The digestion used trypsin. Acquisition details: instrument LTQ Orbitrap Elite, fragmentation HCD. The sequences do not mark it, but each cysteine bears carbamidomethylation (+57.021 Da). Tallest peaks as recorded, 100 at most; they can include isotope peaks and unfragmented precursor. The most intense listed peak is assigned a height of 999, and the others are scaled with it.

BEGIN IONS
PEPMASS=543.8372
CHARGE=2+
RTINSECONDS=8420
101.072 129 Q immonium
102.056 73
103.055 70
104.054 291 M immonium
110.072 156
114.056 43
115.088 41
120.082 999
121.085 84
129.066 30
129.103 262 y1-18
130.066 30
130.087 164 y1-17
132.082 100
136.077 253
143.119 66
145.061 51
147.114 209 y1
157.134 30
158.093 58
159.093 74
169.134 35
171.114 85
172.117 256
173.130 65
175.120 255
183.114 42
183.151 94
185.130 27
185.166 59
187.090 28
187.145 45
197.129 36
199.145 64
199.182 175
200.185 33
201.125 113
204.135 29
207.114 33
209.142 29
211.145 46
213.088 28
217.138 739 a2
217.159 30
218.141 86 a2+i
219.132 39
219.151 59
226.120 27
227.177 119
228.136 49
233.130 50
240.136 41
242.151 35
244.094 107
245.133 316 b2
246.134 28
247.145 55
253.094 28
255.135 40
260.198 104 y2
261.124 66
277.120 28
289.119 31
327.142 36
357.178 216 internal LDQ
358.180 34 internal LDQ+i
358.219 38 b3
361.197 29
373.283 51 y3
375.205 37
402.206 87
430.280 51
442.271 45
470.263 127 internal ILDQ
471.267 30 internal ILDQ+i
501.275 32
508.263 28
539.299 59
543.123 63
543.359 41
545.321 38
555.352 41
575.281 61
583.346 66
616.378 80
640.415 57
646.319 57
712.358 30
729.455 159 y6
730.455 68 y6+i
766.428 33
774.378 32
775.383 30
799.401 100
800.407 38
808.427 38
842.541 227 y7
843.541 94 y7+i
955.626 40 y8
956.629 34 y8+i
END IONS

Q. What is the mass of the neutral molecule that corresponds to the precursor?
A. (m/z − 1.00728) × 2 = 1085.660 Da.

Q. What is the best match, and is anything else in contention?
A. MLILDQLLK (99%)

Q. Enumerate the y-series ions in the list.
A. y1, y2, y3, y6, y7 and y8.